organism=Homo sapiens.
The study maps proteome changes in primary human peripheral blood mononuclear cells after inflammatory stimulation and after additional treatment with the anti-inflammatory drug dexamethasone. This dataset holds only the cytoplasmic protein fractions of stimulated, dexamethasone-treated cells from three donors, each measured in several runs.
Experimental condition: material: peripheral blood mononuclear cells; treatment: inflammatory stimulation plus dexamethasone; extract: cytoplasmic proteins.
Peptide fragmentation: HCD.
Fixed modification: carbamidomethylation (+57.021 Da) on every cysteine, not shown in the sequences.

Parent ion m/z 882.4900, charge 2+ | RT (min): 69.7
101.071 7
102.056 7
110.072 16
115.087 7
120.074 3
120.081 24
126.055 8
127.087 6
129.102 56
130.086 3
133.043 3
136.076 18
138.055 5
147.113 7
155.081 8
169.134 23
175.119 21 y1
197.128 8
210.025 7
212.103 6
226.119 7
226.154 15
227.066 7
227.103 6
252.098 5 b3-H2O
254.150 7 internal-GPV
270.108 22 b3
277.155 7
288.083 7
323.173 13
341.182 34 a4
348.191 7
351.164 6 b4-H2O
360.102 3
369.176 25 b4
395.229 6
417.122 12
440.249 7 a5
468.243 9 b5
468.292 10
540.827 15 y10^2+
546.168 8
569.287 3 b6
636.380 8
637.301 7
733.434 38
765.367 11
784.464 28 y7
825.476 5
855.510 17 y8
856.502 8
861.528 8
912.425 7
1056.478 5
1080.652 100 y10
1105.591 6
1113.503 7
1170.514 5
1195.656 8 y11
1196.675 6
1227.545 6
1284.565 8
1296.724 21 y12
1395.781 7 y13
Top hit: DGPVVTDPKAPNVVVTR
Confidence: high, 99%
Modifications: none
Elemental formula: C77H130N22O25
Monoisotopic mass: 1762.9577 Da
Error: +4.4 ppm
Observed mass: 1762.965 Da